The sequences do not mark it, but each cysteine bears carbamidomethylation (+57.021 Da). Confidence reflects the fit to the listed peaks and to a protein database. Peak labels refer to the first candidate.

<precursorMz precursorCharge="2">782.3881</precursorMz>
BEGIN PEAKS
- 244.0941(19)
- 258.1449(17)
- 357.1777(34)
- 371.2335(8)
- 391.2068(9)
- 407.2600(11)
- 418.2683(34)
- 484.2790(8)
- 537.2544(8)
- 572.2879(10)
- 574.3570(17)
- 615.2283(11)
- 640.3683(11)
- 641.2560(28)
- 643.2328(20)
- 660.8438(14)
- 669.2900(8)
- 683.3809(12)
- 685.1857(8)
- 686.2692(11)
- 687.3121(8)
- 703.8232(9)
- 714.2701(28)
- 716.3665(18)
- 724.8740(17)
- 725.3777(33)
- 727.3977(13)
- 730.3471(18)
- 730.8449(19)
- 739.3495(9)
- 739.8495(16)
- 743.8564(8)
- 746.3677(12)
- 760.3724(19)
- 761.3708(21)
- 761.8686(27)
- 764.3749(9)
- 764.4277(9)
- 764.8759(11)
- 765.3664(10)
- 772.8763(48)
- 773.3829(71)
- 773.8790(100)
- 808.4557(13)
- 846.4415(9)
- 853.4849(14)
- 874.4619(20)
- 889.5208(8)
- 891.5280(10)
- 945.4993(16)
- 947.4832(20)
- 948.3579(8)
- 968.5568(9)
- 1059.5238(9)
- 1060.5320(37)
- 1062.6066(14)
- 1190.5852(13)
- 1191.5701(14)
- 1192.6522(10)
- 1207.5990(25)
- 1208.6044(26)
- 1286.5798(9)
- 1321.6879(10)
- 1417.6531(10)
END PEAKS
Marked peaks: none
Peptide: no peptide assigned

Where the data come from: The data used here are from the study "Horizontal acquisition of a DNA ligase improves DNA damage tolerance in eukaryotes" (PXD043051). The biological material was derived from Adineta vaga. Recorded for this sample: material: whole animal soluble protein extract. Proteolysis was carried out with trypsin. Acquired on timsTOF Pro.